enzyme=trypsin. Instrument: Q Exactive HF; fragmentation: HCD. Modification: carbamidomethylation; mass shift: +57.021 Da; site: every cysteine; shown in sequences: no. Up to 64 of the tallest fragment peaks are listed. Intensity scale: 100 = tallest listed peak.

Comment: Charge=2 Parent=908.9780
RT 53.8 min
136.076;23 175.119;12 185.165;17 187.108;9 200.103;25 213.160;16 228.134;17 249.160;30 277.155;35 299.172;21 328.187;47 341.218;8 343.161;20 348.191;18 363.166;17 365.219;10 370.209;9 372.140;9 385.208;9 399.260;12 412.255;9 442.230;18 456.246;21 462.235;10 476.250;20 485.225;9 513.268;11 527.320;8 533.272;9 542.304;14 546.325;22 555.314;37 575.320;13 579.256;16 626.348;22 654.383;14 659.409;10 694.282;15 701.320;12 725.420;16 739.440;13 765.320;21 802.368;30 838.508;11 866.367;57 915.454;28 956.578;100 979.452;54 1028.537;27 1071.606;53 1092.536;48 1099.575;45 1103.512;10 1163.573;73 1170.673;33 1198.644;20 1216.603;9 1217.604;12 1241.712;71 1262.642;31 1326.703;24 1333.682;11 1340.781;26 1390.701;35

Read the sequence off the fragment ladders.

The precursor, m/z 908.9780 with charge state 2+, has neutral mass 1815.941 Da.

y ions in order from the C-terminus, measured from water plus a proton (19.018):
y1 175.119: +156.101 = R
y? 579.256: +404.137 = an unassigned stretch
y? 694.282: +115.026 = D
y? 765.320: +71.038 = A
y? 866.367: +101.047 = T
y? 979.452: +113.085 = L/I
y? 1092.536: +113.084 = L/I
y? 1163.573: +71.037 = A
y? 1262.642: +99.069 = V
y? 1333.682: +71.040 = A
y? 1390.701: +57.019 = G
Remainder from the last y ion to MH+: 426.25 = an unassigned stretch

b ladder from the N-terminus, baseline proton = 1.007:
b2 213.160: +212.153 = a gap that may be L/I + V (this step gives no order)
b3 328.187: +115.027 = D
b? 555.314: +227.127 = a gap that may be A + R, or L/I + N, or Q + V (this step gives no order)
b? 654.383: +99.069 = V
b? 725.420: +71.037 = A
b? 838.508: +113.088 = L/I

Across the two ladders, b 328.187 to the complement of y 1390.701: 99.07 = V

From these steps alone: (212.153 Da)DVGAVALLTAD(404.137 Da)R. Read L as L or I.

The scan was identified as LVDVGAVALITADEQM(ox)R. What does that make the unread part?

212.153 = LV (calculated 212.152)
404.137 = EQM(ox) (calculated 404.137)
The whole peptide comes to 1815.940 Da, against 1815.941 measured.

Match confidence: high, 99%
Annotation:
175.119	y1+
185.165	a2+
213.160	b2+
228.134	internal VGA
299.172	internal GAVA
328.187	b3+
343.161	internal DVGA
399.260	internal ALIT
527.320	a6+
555.314	b6+
579.256	y4+
654.383	b7+
694.282	y5+
701.320	y6-CH4SO+
725.420	b8+
765.320	y6+
802.368	y7-CH4SO+
838.508	b9+
866.367	y7+
915.454	y8-CH4SO+
979.452	y8+
1028.537	y9-CH4SO+
1092.536	y9+
1099.575	y10-CH4SO+
1163.573	y10+
1198.644	y11-CH4SO+
1262.642	y11+
1326.703	y13-CH4SO+
1333.682	y12+
1390.701	y13+
Likely co-fragmented peptide: LYAQVAVDPSLIGGVSVK (2+), giving b2+ 277.155, b3+ 348.191, b4+ 476.250, y6+ 546.325, b5+ 575.320, y7+ 659.409, y10+ 956.578, y11+ 1071.606, y12+ 1170.673, y13+ 1241.712, y14+ 1340.781